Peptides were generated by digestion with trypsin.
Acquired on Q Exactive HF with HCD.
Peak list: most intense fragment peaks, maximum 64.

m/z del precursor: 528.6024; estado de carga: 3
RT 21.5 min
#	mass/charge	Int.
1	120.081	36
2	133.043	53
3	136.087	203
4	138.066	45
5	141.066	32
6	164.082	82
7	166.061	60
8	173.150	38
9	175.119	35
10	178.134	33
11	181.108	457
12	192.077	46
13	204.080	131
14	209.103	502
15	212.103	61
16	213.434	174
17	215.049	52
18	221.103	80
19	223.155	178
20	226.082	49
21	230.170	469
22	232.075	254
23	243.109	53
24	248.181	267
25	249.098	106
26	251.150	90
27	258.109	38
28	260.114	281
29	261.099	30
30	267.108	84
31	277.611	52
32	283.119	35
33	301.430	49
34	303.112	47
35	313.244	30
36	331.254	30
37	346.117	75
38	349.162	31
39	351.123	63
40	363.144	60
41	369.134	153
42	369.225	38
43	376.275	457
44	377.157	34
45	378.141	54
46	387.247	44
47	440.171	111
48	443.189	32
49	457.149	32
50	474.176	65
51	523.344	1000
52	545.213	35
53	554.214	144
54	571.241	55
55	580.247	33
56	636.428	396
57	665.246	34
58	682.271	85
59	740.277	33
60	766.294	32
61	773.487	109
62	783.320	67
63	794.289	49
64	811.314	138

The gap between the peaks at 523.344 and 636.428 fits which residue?
That is a gap of 113.084, so it matches leucine or isoleucine (L/I) (residue mass 113.084).

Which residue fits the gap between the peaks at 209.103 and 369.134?
The gap comes to 160.031. The residue that fits is cysteine (C) with carbamidomethylation, residue mass 160.031.

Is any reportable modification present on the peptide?
Yes, it has carbamidomethylation on C3 and a TMT 6/10/11-plex tag on K11.

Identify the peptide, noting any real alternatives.
HAC[Carbamidomethyl]ANQEHIFK[TMT6plex] (confidence 0.99)

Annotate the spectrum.
imm F 120.081 | imm C(cam) 133.043 | a2 181.108 | internal AC[Carbamidomethyl]-CO 204.080 | b2 209.103 | internal HI-CO 223.155 | intact tag 230.170 | internal AC[Carbamidomethyl] 232.075 | internal NQ 243.109 | internal EH-H2O 249.098 | internal HI 251.150 | internal QE 258.109 | internal EH 267.108 | b5++ 277.611 | internal AC[Carbamidomethyl]A 303.112 | internal C[Carbamidomethyl]AN 346.117 | b3-H2O 351.123 | b3 369.134 | y1 376.275 | y4++ 387.247 | b4 440.171 | internal ANQE 443.189 | internal C[Carbamidomethyl]ANQ 474.176 | y2 523.344 | b5 554.214 | y3 636.428 | b6-NH3 665.246 | b6 682.271 | y4 773.487 | a7 783.320 | b7-NH3 794.289 | b7 811.314

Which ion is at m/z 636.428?
Ion: y3. m/z: 636.428. Corresponds to the last 3 residues (IFK), charge 1+.